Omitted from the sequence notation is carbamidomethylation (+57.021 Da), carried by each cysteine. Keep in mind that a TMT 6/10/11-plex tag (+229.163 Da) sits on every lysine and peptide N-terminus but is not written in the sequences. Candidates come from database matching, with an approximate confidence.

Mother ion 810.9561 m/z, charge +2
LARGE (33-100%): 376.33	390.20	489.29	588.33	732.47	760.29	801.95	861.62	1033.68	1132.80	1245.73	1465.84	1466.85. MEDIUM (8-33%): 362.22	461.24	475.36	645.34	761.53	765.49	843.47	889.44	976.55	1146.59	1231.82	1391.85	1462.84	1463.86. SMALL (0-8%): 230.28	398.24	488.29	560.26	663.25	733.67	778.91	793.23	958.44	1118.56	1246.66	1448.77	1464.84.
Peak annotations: 376.33 -> y1; 475.36 -> y2; 732.47 -> y5; 861.62 -> y6; 1033.68 -> y8; 1132.80 -> y9; 1231.82 -> y10; 390.20 -> b1; 489.29 -> b2; 760.29 -> b5; 889.44 -> b6; 1146.59 -> b9; 1245.73 -> b10; 843.47 -> y6-H2O; 362.22 -> a1; 461.24 -> a2; 560.26 -> a3; 1118.56 -> a9; 588.33 -> b3 or y3; 645.34 -> b4 or y4; 976.55 -> y7 or b7; 801.95 -> parent-H2O(2+); 1246.66 -> b10+i
ID: CVVGDESGLVK
Confidence: 99%
Chemical formula: C64[13C]8H123N15[15N]2O22S; Calculated mass: 1619.8958 Da; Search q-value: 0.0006; From protein: Ribosome biogenesis protein NSA1 (PAPYR_8257, A0ABQ8UCK6); Position in protein: 38-48; Measured neutral mass: 1619.898 Da; Order taken from the database: G4-D5, S7-L9

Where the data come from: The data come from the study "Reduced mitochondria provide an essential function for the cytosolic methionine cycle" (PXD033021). The sample was prepared from Paratrimastix pyriformis. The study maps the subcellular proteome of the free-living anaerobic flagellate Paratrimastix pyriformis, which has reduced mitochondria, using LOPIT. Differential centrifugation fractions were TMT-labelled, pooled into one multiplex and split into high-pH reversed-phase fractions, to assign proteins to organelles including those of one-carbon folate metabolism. Experimental condition: material: cells; tmt channels: differential centrifugation subcellular fractions (LOPIT). Proteins were proteolysed with trypsin. These are CID spectra acquired on Orbitrap Fusion. Fragment tolerance: 0.5 m/z.